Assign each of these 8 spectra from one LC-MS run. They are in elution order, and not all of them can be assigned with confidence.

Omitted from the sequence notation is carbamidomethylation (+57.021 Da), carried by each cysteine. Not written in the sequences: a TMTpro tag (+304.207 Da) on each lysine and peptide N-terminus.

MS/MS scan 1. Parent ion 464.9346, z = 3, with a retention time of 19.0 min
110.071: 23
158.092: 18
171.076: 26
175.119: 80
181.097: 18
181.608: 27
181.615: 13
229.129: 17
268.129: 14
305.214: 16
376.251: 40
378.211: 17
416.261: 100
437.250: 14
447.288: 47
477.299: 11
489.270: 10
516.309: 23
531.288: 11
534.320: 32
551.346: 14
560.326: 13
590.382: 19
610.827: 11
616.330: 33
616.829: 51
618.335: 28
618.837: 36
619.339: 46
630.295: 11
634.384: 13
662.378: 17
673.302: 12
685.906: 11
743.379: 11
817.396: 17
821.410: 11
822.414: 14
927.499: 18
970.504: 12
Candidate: TALIHDGLAR with a sodium ion in place of a proton (+21.982 Da); the site is not settled
P(correct): 0.40
Ion assignments: 110.07 = imm H, 158.09 = y1-NH3, 175.12 = y1, 229.13 = y2-NH3, 305.21 = whole tag, 416.26 = y4, 477.30 = b2, 489.27 = b6^2, 590.38 = b3, 673.30 = y6-NH3, 970.50 = y9-NH3

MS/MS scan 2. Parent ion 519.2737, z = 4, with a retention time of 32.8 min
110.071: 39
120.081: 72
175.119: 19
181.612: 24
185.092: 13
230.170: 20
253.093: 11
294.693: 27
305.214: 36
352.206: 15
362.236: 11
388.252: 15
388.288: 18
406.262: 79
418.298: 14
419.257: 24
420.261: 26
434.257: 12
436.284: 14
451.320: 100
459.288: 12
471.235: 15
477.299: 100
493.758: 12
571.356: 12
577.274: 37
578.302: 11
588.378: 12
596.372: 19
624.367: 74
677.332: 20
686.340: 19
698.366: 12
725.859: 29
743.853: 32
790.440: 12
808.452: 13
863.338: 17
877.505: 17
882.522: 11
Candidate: TAFPSLPDTDDHK + a sodium ion in place of a proton (+21.982 Da) (site open)
P(correct): 0.90
Protein match: Acyl-coenzyme A diphosphatase NUDT19 (NUDT19, A8MXV4)
Ion assignments: 110.07 = imm H, 120.08 = imm F, 185.09 = int. PS, 253.09 = int. DH, 294.69 = y2^2, 305.21 = whole tag, 352.21 = y3^2, 406.26 = b1, 451.32 = y1, 459.29 = b2-H2O, 477.30 = b2, 571.36 = y2-NH3, 577.27 = y7^2, 588.38 = y2, 596.37 = a3, 624.37 = b3, 677.33 = y9^2, 725.86 = y10^2, 790.44 = b5-H2O, 808.45 = b5

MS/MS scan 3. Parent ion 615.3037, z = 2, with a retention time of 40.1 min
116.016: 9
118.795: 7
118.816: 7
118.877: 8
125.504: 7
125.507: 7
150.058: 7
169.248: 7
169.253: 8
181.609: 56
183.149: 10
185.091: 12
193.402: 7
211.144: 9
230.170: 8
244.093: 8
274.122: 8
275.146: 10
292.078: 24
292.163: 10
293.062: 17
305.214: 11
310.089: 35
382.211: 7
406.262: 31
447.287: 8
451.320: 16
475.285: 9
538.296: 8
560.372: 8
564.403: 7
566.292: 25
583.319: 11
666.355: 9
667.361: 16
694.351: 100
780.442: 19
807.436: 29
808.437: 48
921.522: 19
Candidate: TCQILCM
P(correct): 0.99
Modified residues: only the fixed ones; Theoretical neutral mass: 1228.5939 Da; Precursor mass error: -0.8 ppm; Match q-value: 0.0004; Protein match: Probable ATP-dependent RNA helicase DDX49 (DDX49, Q9Y6V7); Termini: one end was not made by the enzyme
Ion assignments: 150.06 = y1, 292.08 = y2-H2O, 305.21 = whole tag, 310.09 = y2, 406.26 = b1, 538.30 = a2, 566.29 = b2, 666.36 = a3, 694.35 = b3, 807.44 = b4

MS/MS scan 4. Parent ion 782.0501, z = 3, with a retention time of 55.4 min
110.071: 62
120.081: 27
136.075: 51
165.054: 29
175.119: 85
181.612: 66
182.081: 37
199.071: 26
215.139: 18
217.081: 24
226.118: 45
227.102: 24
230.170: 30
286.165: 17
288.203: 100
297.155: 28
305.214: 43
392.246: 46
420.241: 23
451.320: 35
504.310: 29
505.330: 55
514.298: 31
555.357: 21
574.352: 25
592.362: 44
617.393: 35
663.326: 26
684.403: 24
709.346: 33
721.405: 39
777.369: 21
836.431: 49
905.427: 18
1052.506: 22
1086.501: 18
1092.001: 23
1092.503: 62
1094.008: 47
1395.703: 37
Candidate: TCFVDCLIEQTHPEIR, carrying a sodium ion in place of a proton (+21.982 Da) at an undetermined site
P(correct): 0.35
Ion assignments: 110.07 = imm H, 120.08 = imm F, 175.12 = y1, 288.20 = y2, 305.21 = whole tag, 514.30 = y4, 1395.70 = y11

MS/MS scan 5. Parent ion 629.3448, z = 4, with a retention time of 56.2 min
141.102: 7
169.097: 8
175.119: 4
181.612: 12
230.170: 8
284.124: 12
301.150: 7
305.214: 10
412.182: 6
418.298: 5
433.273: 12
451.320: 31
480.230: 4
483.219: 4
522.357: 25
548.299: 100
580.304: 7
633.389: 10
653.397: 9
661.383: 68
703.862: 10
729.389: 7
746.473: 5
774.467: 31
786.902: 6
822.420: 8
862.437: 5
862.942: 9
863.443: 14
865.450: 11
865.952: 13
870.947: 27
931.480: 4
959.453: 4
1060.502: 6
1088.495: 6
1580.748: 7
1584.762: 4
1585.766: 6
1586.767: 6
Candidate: QDLLPADQAQVLNEMAK plus a sodium ion in place of a proton (+21.982 Da), site not determined
P(correct): 0.90
Protein match: Protein TMED8 (TMED8, Q6PL24)
Ion assignments: 141.10 = int. PA-CO, 169.10 = int. PA, 305.21 = whole tag, 433.27 = b1, 451.32 = y1, 522.36 = y2, 548.30 = b2, 633.39 = a3, 653.40 = y3, 661.38 = b3, 746.47 = a4, 774.47 = b4, 786.90 = y11^2, 822.42 = y12^2, 862.44 = y13-NH3^2, 862.94 = y13-NH3^2 M+1, 863.44 = y13-NH3^2 M+2, 870.95 = y13^2

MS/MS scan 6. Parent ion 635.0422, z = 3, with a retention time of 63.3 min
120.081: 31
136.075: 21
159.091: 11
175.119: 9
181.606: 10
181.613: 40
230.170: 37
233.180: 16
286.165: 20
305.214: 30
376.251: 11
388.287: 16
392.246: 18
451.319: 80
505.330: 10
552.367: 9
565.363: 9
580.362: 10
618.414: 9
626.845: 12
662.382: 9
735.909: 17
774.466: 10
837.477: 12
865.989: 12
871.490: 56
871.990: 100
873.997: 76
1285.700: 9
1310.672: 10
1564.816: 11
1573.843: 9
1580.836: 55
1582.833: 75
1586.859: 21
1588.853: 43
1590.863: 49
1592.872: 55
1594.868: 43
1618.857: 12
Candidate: SLLQQLENVTK + a sodium ion in place of a proton (+21.982 Da) (site open)
P(correct): 0.40
Ion assignments: 305.21 = whole tag, 392.25 = b1, 451.32 = y1, 505.33 = b2, 552.37 = y2, 618.41 = b3, 1285.70 = y8

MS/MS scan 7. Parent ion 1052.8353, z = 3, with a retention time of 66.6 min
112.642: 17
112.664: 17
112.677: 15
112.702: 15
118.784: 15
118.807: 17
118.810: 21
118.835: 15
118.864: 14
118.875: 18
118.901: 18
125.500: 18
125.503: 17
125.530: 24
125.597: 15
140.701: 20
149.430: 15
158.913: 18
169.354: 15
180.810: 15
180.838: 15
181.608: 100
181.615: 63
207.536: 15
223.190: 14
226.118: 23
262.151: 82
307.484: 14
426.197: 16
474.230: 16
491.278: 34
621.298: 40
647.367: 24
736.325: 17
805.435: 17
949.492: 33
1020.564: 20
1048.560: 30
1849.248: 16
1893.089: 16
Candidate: AN[+0.9840]GVASSGVPQEAENEFLSLDDFPDSR
P(correct): 0.90
Modified residues: deamidation on N2; Theoretical neutral mass: 3155.4856 Da; Precursor mass error: -0.5 ppm; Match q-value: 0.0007; Protein match: Condensin-2 complex subunit H2 (NCAPH2, Q6IBW4)
Ion assignments: 262.15 = y2, 426.20 = int. PQEA, 474.23 = y4, 491.28 = b2, 621.30 = y5, 647.37 = b4, 736.33 = y6, 805.44 = b6, 949.49 = b8, 1020.56 = a9, 1048.56 = b9

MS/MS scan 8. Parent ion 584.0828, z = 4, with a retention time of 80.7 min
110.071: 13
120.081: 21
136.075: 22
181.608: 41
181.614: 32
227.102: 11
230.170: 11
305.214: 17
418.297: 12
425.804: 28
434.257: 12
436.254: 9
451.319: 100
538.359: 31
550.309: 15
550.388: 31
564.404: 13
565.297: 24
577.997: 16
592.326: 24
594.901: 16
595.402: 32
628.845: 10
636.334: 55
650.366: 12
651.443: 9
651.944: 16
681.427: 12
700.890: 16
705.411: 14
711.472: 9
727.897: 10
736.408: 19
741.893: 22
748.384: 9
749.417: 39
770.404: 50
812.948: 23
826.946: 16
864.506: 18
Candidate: EMALLATSLPEGIMVK with a sodium ion in place of a proton (+21.982 Da) (unlocalised)
P(correct): 0.90
Protein match: (E3-independent) E2 ubiquitin-conjugating enzyme (UBE2O, Q9C0C9)
Ion assignments: 305.21 = whole tag, 434.26 = b1, 451.32 = y1, 550.31 = y7^2, 550.39 = y2, 565.30 = b2, 636.33 = b3, 650.37 = y9^2, 681.43 = y3, 700.89 = y10^2, 727.90 = y11-NH3^2, 736.41 = y11^2, 749.42 = b4

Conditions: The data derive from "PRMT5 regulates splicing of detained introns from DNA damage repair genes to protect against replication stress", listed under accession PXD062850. Material from Homo sapiens was analysed. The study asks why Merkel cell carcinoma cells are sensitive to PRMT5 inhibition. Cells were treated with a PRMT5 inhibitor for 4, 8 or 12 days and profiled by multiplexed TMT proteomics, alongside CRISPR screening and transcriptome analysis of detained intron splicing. The sample: material: Merkel cell carcinoma cells. Cleavage enzyme: trypsin. MS instrument: Orbitrap Eclipse | fragmentation: HCD.